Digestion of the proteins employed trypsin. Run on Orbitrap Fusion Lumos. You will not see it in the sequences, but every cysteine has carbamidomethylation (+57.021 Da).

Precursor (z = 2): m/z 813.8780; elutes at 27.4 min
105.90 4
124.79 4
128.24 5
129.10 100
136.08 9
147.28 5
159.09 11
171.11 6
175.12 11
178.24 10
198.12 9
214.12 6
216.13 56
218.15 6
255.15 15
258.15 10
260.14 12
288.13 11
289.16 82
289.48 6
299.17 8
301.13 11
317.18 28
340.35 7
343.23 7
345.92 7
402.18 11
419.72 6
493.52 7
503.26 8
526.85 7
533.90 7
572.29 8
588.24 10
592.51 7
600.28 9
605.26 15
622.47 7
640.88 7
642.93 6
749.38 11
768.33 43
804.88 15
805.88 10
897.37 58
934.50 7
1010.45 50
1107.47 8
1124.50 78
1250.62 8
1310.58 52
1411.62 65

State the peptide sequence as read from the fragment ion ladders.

The precursor, m/z 813.8780 with charge state 2+, has neutral mass 1625.741 Da.

y series from the C-terminal end, starting value H2O + H+ (19.018):
y1 175.12: +156.10 = R
y2 289.16: +114.04 = N
y? 605.26: +316.10 = residues not identified by this step
y? 768.33: +163.07 = Y
y? 897.37: +129.04 = E
y? 1010.45: +113.08 = L/I
y? 1124.50: +114.05 = N
y? 1310.58: +186.08 = W
y? 1411.62: +101.04 = T
Intact peptide (MH+) less the final y ion: 215.13 = a gap that could be K + S

Take a proton (1.007) as the start and read the b series from the N-terminus:
b2 216.13: +215.12 = a gap that could be K + S
b3 317.18: +101.05 = T
b4 503.26: +186.08 = W

These singly charged ions give only part of the sequence: (215.12 Da)TWNLEY(316.10 Da)NR. Mass does not tell L from I, so L stands for either.

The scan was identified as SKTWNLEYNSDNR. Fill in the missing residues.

The gap of 215.12 is SK, calculated 215.127.
The gap of 316.10 is NSD, calculated 316.102.
Whole peptide: calculated 1625.743 Da, measured 1625.741.

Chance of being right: 0.99
What each peak is: [(136.08, "Imm-Y"), (159.09, "Imm-W"), (175.12, "y1"), (198.12, "b2-H2O"), (216.13, "b2"), (260.14, "internal-TW-CO"), (288.13, "internal-TW"), (289.16, "y2"), (299.17, "b3-H2O"), (301.13, "internal-WN"), (317.18, "b3"), (402.18, "internal-TWN"), (503.26, "b4"), (588.24, "y5-NH3"), (600.28, "b5-NH3"), (605.26, "y5"), (768.33, "y6"), (897.37, "y7"), (1010.45, "y8"), (1107.47, "y9-NH3"), (1124.50, "y9"), (1310.58, "y10"), (1411.62, "y11")]